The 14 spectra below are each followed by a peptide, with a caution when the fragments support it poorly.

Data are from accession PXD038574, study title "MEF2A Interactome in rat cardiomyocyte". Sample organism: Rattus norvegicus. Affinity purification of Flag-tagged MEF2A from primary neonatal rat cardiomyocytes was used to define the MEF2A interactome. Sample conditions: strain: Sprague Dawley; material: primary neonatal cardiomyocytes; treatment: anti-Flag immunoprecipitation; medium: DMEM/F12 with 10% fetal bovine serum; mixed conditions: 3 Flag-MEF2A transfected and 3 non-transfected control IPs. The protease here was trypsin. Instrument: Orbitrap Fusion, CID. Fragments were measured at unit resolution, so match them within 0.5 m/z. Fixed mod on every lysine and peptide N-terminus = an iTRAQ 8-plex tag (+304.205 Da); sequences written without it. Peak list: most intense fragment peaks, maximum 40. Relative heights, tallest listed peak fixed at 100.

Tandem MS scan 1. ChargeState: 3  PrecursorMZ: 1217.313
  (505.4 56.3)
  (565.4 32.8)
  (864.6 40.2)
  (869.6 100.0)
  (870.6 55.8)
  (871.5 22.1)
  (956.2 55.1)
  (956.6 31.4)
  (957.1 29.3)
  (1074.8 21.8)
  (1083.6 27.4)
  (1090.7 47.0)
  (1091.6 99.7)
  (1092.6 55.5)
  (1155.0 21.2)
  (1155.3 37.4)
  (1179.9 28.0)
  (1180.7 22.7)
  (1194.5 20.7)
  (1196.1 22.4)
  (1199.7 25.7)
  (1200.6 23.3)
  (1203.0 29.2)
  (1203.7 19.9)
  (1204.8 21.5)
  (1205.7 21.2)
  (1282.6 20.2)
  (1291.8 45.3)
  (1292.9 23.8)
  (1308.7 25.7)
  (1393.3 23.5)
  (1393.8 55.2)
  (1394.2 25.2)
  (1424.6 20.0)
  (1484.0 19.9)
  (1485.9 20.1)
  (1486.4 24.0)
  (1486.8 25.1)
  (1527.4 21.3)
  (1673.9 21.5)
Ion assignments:
- 505.4: b2
- 565.4: y2
- 864.6: y5
- 869.6: b6
- 870.6: b6 M+1
- 1074.8: y18-H2O++ or y7-NH3
- 1083.6: y18++
- 1091.6: y7
- 1092.6: y7 M+1
- 1179.9: b21++
- 1204.8: y8
- 1291.8: y9
- 1292.9: y9 M+1
- 1393.3: b25++
- 1484.0: b12
- 1486.4: b27++
Likeliest peptide: TVPPAVPGVTFLSGGQSEEEASINLN[+0.9840]AINK selected as M+1
Reliability: leaning, 75%
Next best: TVPPAVPGVTFLSGGQ[+0.9840]SEEEASINLN[+0.9840]AINK (doubtful, 10%)
A deamidated peptide is hard to tell from a heavier isotope of the unmodified one.
Measured neutral mass: 3648.917 Da (M+1 peak)

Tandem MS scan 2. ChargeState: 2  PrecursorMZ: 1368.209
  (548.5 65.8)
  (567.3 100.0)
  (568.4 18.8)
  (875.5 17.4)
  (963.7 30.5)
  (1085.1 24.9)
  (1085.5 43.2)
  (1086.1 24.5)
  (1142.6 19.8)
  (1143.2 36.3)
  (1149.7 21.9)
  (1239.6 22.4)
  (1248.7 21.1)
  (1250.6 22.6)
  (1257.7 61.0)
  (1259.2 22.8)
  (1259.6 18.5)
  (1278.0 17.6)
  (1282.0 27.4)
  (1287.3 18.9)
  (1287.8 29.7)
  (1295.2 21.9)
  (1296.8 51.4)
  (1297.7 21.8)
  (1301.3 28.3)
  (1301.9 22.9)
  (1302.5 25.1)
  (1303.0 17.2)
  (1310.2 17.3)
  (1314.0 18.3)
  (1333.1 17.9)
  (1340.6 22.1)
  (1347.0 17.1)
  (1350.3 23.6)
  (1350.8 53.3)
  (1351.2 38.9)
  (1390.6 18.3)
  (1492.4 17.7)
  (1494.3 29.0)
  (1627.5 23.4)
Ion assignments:
- 548.5: y2
- 567.3: b2
- 568.4: b2 M+1
- 875.5: b6
- 963.7: y6
- 1085.1: y17++
- 1142.6: y18++
- 1149.7: y7
- 1239.6: b9
- 1296.8: y8
- 1297.7: y8 M+1
Likeliest peptide: FN[+0.9840]GGGHINHSIFWTNLSPK
Reliability: confident, 98%
Elemental formula: C112[13C]14H187N33[15N]2O33
Measured neutral mass: 2734.403 Da
Residues whose order the peaks leave open: G3-H6, I7-H9, S10-I11, T14-S17, P18-K19

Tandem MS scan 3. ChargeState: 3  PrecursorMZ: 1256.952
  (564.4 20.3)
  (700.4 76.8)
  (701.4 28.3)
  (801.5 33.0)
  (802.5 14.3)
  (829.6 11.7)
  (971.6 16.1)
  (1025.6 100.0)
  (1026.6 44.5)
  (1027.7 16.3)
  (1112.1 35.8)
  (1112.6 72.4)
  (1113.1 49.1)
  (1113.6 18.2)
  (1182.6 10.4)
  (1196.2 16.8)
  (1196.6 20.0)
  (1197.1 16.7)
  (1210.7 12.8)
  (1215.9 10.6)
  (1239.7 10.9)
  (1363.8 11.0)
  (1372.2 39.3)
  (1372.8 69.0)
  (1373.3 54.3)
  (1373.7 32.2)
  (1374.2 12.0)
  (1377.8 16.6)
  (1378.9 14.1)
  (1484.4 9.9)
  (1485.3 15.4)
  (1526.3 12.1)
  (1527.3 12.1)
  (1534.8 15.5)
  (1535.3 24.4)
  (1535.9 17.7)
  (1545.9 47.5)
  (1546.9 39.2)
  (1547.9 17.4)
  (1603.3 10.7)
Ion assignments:
- 564.4: b3
- 700.4: y6
- 701.4: y6 M+1
- 801.5: y7
- 802.5: y7 M+1
- 829.6: b6
- 971.6: y9
- 1025.6: b8
- 1026.6: b8 M+1
- 1112.1: y22++
- 1196.2: y24++
- 1372.2: y28++
- 1377.8: b12
- 1378.9: b12 M+1
- 1484.4: b29++
- 1534.8: b30++
- 1545.9: b14
- 1546.9: b14 M+1
Likeliest peptide: GAMPPAPVPPGTPAPPGPAAMM[+15.9949]PDGTLGLTPPTTER selected as M+1
Reliability: doubtful, 35%
Measured neutral mass: 3767.834 Da (M+1 peak)

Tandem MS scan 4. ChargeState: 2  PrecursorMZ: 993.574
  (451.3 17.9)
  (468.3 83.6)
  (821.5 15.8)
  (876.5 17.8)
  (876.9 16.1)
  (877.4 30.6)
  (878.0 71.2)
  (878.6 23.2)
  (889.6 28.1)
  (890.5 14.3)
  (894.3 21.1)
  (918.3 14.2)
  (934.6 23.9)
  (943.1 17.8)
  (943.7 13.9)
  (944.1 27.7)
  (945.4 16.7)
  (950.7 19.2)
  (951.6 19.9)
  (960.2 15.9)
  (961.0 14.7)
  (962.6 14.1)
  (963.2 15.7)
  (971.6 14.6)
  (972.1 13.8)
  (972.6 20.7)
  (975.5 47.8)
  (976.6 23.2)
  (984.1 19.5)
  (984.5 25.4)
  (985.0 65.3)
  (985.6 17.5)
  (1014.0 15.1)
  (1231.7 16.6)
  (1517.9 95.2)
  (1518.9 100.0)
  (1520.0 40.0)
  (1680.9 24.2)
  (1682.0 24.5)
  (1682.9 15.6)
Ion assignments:
- 451.3: y1
- 468.3: b1
- 821.5: y5
- 934.6: y6
- 984.1: precursor-H2O++
- 985.0: precursor-NH3++
- 1517.9: y12
- 1518.9: y12 M+1
Likeliest peptide: YPASTVQILGAEK selected as M+1
Reliability: doubtful, 30%
Next best: DVTSSSRQIRTK (doubtful, 10%)
Another sequence also explains some of the peaks.
Measured neutral mass: 1985.133 Da (M+1 peak)

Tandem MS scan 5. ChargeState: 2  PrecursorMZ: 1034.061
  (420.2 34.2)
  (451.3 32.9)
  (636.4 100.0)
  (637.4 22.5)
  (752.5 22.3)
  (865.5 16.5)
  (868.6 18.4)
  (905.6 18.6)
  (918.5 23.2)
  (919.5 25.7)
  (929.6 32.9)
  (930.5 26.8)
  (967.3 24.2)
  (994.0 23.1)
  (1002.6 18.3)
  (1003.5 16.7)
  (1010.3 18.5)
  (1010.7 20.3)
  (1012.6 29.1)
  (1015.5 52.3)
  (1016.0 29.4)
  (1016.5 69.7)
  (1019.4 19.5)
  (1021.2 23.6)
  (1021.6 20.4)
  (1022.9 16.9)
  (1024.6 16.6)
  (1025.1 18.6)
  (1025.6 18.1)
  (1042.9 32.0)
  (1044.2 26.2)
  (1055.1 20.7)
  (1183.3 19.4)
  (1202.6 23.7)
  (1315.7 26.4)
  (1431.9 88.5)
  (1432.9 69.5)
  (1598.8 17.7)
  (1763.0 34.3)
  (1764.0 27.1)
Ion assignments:
- 420.2: b1
- 451.3: y1
- 636.4: b3
- 637.4: b3 M+1
- 752.5: y4
- 865.5: y5
- 1012.6: y6
- 1025.1: precursor-H2O++
- 1202.6: b8
- 1315.7: b9
- 1431.9: y10
- 1432.9: y10 M+1
- 1598.8: b12-H2O
Likeliest peptide: DTN[+0.9840]GSQFFITTVK
Reliability: confident, 98%
Elemental formula: C79[13C]14H147N21[15N]2O29
Measured neutral mass: 2066.107 Da
Residues whose order the peaks leave open: T2-N3, G4-F7, T10-V12

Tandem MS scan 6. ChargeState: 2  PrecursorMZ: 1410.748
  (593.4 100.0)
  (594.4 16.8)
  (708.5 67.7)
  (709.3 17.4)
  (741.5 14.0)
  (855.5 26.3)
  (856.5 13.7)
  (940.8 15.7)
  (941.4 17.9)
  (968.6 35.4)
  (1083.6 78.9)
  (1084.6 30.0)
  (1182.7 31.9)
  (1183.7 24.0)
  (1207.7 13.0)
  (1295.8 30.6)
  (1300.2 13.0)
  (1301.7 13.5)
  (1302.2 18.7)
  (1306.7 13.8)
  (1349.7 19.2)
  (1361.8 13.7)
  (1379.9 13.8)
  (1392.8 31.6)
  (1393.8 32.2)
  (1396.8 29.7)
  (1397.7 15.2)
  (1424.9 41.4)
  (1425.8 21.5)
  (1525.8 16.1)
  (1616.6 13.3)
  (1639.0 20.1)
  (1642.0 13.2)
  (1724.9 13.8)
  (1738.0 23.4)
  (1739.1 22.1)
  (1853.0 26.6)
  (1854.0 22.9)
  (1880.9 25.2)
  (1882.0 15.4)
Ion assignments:
- 593.4: y3
- 594.4: y3 M+1
- 708.5: y4
- 709.3: y4 M+1
- 741.5: b4
- 855.5: b5
- 856.5: b5 M+1
- 968.6: y6 or b6
- 1083.6: b7
- 1084.6: b7 M+1
- 1182.7: b8
- 1183.7: b8 M+1
- 1207.7: y8-H2O
- 1295.8: b9
- 1396.8: y10
- 1397.7: y10 M+1
- 1424.9: b10
- 1425.8: b10 M+1
- 1525.8: y11
- 1639.0: y12
- 1724.9: b13
- 1738.0: y13
- 1739.1: y13 M+1
- 1853.0: y14 or b14
Likeliest peptide: LGEHNIDVLEGNEQFIN[+0.9840]AAK
Reliability: fairly confident, 90%
Next best: LGEHNIDVLEGNEQ[+0.9840]FINAAK (doubtful, 5%)
Positional isomers that this scan does not fully resolve.
Elemental formula: C110[13C]14H198N32[15N]2O40
Measured neutral mass: 2819.481 Da
Residues whose order the peaks leave open: L1-H4, I6-D7, G11-E13, Q14-I16, A18-K20

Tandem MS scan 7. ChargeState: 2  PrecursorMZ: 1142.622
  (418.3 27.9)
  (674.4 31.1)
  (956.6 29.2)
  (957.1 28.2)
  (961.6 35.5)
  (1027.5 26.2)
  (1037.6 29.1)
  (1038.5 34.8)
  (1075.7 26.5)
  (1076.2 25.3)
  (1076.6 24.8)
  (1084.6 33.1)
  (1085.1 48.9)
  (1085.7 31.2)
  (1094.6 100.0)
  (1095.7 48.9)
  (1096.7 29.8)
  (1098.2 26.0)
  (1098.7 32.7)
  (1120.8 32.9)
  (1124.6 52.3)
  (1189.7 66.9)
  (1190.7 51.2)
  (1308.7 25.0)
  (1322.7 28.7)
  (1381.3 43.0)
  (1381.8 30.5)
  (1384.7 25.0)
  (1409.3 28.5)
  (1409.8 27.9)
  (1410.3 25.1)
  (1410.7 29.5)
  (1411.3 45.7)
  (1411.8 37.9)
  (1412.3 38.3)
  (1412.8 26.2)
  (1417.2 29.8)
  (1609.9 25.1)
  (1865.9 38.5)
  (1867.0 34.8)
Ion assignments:
- 418.3: b1
- 674.4: y6
- 961.6: b6
- 1075.7: b17++
- 1094.6: y10
- 1095.7: y10 M+1
- 1189.7: b8
- 1190.7: b8 M+1
- 1322.7: y12
- 1609.9: b12
- 1865.9: y17
- 1867.0: y17 M+1
Likeliest peptide: ILTEAEIDAHLVALAERD selected as M+1
Reliability: leaning, 80%
Measured neutral mass: 2283.229 Da (M+1 peak)

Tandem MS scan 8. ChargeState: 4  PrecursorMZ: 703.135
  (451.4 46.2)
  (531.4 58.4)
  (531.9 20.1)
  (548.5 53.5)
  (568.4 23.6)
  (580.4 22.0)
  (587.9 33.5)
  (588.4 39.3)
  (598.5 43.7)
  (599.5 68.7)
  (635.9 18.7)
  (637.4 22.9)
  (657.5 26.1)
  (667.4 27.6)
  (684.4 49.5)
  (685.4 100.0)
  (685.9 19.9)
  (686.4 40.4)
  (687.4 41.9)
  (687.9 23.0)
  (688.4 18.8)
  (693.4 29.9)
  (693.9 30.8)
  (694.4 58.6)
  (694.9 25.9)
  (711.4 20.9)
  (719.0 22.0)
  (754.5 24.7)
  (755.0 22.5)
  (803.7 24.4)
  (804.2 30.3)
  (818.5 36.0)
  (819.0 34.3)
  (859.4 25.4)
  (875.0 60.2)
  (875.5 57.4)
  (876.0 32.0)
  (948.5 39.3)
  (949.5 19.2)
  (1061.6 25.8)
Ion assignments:
- 451.4: y1
- 548.5: a3
- 637.4: y3
- 687.4: b10++ or b4-H2O
- 694.4: y4
- 719.0: y11++
- 754.5: y12++
- 818.5: y13++
- 875.0: y14++
- 948.5: b6
- 1061.6: b7
Likeliest peptide: GTLEDQIIQANPALEAFGN[+0.9840]AK
Reliability: leaning, 80%
Measured neutral mass: 2808.511 Da

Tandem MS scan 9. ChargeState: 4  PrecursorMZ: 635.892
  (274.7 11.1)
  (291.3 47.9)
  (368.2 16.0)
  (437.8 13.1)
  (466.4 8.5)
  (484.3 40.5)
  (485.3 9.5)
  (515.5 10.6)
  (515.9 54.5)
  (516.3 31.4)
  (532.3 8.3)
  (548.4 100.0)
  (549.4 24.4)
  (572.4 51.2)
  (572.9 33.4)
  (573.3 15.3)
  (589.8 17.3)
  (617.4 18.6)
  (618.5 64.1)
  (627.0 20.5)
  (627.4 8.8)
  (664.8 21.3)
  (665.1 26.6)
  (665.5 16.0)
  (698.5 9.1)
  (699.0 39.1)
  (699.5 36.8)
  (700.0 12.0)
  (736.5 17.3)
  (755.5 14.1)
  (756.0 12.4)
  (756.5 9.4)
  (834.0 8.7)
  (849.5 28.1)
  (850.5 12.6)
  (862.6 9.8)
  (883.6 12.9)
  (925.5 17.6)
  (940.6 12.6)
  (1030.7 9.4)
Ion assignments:
- 274.7: y2++
- 515.9: b8++
- 548.4: y2
- 549.4: y2 M+1
- 572.4: b9++
- 618.5: b3
- 699.5: y10++
- 756.0: y11++
- 834.0: y13++
- 862.6: y14++
- 940.6: b16++
- 1030.7: b8
Likeliest peptide: VTIAQGGVLPN[+0.9840]IQAVLLPK
Reliability: doubtful, 35%
Next best: VTIAQGGVLPNIQ[+0.9840]AVLLPK (doubtful, 30%); VTIAQGGVLPNIQAVLLPK selected as M+1 (doubtful, 15%)
Measured neutral mass: 2539.539 Da

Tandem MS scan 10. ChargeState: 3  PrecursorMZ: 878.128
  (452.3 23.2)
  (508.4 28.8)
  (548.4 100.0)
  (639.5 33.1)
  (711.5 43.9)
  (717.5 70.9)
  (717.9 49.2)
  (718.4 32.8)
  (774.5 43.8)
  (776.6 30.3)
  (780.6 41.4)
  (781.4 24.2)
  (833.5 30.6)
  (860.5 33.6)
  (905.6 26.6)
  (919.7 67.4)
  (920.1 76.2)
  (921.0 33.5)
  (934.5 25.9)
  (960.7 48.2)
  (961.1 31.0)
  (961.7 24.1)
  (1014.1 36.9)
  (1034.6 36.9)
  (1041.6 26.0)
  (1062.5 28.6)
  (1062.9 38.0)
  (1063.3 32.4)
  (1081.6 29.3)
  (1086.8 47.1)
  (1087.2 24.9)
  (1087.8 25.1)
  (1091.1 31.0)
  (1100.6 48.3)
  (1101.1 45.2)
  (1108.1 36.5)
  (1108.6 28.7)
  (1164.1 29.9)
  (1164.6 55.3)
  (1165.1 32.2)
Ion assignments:
- 452.3: b1
- 508.4: y2
- 639.5: y3
- 776.6: y4 or b11++
- 833.5: y5
- 920.1: b14-H2O++
- 934.5: y6
- 1034.6: y16++
- 1062.9: b16++
- 1081.6: y7
- 1091.1: y17++
Likeliest peptide: FLSQ[+0.9840]PFQVAEVFTGHMGK
Reliability: doubtful, 35%
Next best: FLSQPFQ[+0.9840]VAEVFTGHMGK (doubtful, 30%); FLSQPFQVAEVFTGHMGK selected as M+1 (doubtful, 20%)
Measured neutral mass: 2631.362 Da

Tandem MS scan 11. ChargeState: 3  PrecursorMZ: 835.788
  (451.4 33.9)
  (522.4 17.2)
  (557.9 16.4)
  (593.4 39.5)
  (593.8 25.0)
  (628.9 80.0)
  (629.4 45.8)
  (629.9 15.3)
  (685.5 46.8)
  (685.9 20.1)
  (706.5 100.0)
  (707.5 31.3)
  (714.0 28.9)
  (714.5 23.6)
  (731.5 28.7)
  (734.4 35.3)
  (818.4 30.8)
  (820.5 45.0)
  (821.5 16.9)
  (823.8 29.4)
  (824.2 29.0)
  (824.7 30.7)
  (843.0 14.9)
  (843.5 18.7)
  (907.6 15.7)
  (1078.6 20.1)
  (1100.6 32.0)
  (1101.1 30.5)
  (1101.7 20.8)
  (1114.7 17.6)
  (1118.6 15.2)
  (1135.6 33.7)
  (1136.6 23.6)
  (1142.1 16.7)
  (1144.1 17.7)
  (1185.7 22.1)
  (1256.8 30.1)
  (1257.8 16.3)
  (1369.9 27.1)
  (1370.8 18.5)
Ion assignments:
- 451.4: y1
- 522.4: y2
- 557.9: b7++
- 593.4: b8++
- 628.9: b9++
- 685.5: b10++
- 706.5: y4
- 707.5: y4 M+1
- 714.0: b11++
- 820.5: y5
- 821.5: y5 M+1
- 843.0: b14++
- 907.6: y6
- 1078.6: y8
- 1114.7: b7
- 1118.6: y9-NH3
- 1135.6: y9
- 1136.6: y9 M+1
- 1185.7: b8
- 1256.8: b9
- 1257.8: b9 M+1
- 1369.9: b10
- 1370.8: b10 M+1
Likeliest peptide: YVASYLLAALGGNSNPSAK selected as M+1
Reliability: leaning, 65%
Next best: YVASYLLAALGGN[+0.9840]SNPSAK (doubtful, 15%)
A deamidated peptide is hard to tell from a heavier isotope of the unmodified one.
Measured neutral mass: 2504.342 Da (M+1 peak)

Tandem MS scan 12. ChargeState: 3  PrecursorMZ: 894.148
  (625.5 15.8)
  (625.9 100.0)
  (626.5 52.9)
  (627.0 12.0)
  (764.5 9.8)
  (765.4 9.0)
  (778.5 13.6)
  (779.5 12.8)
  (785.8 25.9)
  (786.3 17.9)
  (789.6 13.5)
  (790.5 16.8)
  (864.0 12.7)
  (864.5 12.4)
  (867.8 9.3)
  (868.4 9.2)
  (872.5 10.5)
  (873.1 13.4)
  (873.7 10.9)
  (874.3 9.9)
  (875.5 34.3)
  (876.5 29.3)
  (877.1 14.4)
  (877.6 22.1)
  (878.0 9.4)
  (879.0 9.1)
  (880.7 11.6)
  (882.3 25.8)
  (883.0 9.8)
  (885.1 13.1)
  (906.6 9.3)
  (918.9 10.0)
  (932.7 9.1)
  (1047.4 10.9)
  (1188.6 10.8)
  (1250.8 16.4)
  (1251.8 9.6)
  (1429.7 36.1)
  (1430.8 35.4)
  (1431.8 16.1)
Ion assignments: -
Likeliest peptide: unknown
Measured neutral mass: 2679.422 Da

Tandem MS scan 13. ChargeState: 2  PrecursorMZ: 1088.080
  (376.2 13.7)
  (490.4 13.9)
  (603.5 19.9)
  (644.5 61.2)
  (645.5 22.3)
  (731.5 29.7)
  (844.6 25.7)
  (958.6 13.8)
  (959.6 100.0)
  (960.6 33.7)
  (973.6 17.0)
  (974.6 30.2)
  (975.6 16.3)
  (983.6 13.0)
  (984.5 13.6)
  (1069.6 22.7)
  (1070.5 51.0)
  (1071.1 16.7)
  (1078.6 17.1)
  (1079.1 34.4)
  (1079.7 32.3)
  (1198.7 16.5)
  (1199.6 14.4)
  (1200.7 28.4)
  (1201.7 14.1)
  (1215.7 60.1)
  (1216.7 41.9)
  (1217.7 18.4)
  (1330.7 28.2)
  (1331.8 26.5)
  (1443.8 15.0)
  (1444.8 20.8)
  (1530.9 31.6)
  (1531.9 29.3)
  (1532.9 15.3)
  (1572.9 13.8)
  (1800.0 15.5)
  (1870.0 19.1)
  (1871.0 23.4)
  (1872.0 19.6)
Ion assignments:
- 376.2: b1
- 490.4: b2
- 603.5: b3
- 645.5: y5
- 731.5: b4
- 844.6: b5
- 958.6: y8-NH3
- 959.6: b6
- 960.6: b6 M+1
- 1069.6: b7-H2O
- 1079.1: precursor-H2O++
- 1198.7: y10-H2O
- 1200.7: b8
- 1201.7: b8 M+1
- 1216.7: y10
- 1217.7: y10 M+1
- 1444.8: y12
- 1530.9: b11
- 1531.9: b11 M+1
- 1572.9: y13
- 1800.0: y15
Likeliest peptide: ANLQIDQINTDLN[+0.9840]LER
Reliability: doubtful, 25%
Next best: ANLQIDQ[+0.9840]INTDLNLER (doubtful, 25%); ANLQIDQINTDLNLER selected as M+1 (doubtful, 20%); ANLQIDQIN[+0.9840]TDLNLER (doubtful, 20%)
Measured neutral mass: 2174.145 Da

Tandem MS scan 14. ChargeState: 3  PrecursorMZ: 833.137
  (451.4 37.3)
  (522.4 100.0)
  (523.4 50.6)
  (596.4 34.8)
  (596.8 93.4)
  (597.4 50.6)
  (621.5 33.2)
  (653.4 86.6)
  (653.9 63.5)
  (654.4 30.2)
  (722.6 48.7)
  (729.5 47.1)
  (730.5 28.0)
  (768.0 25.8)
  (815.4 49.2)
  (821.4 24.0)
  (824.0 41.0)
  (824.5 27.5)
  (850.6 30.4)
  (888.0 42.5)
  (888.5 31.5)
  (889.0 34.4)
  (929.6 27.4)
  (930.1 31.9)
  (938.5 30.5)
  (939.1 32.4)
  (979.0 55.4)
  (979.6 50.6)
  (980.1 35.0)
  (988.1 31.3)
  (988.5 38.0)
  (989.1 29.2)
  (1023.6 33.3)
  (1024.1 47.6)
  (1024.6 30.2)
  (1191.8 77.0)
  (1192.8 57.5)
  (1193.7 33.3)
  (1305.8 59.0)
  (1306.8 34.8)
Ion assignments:
- 451.4: y1
- 522.4: y2
- 596.4: y8++
- 621.5: y3
- 722.6: y4
- 824.0: b11++
- 850.6: y5
- 888.0: b12++
- 929.6: b13-H2O++
- 938.5: b13++
- 988.1: b14++
- 1023.6: b15++
- 1191.8: y8
- 1305.8: b8
- 1306.8: b8 M+1
Likeliest peptide: VLDFEHFLPMLQTVAK selected as M+1
Reliability: leaning, 80%
Measured neutral mass: 2496.389 Da (M+1 peak)